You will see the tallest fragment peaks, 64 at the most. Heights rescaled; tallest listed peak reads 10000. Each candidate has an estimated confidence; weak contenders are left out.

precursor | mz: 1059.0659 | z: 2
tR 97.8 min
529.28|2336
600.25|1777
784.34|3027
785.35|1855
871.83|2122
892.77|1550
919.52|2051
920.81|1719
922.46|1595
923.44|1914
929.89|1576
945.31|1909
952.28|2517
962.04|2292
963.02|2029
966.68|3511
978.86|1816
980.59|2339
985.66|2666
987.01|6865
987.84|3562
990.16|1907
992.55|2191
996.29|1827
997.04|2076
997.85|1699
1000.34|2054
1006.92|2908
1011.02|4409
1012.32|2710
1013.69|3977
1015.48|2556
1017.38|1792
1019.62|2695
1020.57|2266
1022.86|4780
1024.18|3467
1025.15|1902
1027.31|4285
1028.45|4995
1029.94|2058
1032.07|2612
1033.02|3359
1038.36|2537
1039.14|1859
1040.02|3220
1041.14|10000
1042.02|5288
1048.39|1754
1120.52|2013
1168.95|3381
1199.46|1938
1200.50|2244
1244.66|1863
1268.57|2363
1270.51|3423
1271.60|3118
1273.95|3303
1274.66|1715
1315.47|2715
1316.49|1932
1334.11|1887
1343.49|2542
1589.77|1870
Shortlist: {"SFVVTDVVADGGSVALASLGPR": "strong, 90%"}
Chemical formula: C93H153N25O31
Error: +0.4 ppm
Share of listed intensity explained: 17%
Backbone bonds with an ion: 6 of 21
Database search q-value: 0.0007
Residues the ladder does not order: S1-V8, D10-G11, G12-V14, A15-L16, S18-R22
Marked peaks:
m/z 529.28: y5
m/z 600.25: y6
m/z 784.34: y8
m/z 1027.31: y11
m/z 1199.46: y13
m/z 1270.51: y14
m/z 1315.47: b14-H2O
m/z 1015.48: b10-H2O or y21++
m/z 785.35: y8 iso1
m/z 1271.60: y14 iso1
m/z 1316.49: b14-H2O iso1

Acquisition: Sample organism: Pieris rapae rapae. Sample conditions: health: wild-caught adult male. The proteins underwent trypsin digestion. Fragmentation was carried out by CID, with Orbitrap Fusion Lumos as the instrument. Fragment tolerance: 0.5 m/z.